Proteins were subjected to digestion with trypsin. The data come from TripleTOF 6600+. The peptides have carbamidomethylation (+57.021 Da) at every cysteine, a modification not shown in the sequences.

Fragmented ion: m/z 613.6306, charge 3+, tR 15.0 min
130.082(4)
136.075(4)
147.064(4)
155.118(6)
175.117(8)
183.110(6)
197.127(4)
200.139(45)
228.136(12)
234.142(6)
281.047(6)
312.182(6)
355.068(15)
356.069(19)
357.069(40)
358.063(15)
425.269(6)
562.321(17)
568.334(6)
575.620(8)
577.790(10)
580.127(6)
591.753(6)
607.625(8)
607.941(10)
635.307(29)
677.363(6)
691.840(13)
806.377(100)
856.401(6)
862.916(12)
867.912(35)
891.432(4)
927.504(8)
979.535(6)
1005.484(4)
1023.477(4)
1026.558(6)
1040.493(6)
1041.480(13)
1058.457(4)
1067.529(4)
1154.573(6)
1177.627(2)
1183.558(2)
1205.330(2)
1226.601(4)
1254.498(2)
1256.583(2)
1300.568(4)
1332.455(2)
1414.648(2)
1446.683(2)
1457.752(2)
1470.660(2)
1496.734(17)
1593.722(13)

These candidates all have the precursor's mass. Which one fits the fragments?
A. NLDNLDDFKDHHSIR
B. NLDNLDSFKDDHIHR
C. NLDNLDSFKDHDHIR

Choose B, NLDNLDSFKDDHIHR.

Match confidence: very high
Interpreted peaks: y1 175.12 | y2 312.18 | y3 425.27 | y4 562.32 | y8 1067.53 | y9 1154.57 | y9^2 577.79 | y10^2 635.31 | y11^2 691.84 | y12 1496.73 | y13^2 806.38 | y14^2 862.92 | y14^3 575.62 | b2 228.14 | b12 1414.65 | y13-H2O 1593.72 | a2 200.14 | parent-H2O^3 607.63